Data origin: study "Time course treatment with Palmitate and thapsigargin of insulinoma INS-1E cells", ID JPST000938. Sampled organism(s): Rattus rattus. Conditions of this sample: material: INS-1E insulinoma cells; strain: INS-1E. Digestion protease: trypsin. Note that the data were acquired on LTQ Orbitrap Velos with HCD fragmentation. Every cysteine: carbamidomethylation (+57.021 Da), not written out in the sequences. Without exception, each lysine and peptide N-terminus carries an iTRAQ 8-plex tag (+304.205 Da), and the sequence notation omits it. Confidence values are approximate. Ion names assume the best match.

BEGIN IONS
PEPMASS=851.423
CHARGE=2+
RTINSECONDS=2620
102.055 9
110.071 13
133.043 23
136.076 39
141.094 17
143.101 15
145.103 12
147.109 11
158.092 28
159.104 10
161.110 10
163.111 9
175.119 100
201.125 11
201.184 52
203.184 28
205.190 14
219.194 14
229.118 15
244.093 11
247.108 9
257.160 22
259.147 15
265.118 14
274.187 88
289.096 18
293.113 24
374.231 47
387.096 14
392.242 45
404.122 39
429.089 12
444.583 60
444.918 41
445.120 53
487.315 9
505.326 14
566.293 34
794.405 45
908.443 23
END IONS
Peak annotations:
175.119	y(1) +R
274.187	y(2) +V
566.293	y(4) +YE
794.405	y(6) +VE
392.242	b(1) +S
505.326	b(2) +L
908.443	b(5) +CQD
158.092	y(1)-NH3
257.160	y(2)-NH3
487.315	b(2)-H2O
201.125	internal VE-CO
229.118	internal VE
244.093	internal QD
265.118	internal EY-CO
289.096	internal CQ
293.113	internal EY
404.122	internal CQD
102.055	immonium E
133.043	immonium C(cam)
136.076	immonium Y
Candidates:
  SLCQDVEYEVR (99%)
PTMs: only the fixed ones | Matched intensity: 57% | Cleavages seen: 6 of 10 | Measured neutral mass: 1700.831 Da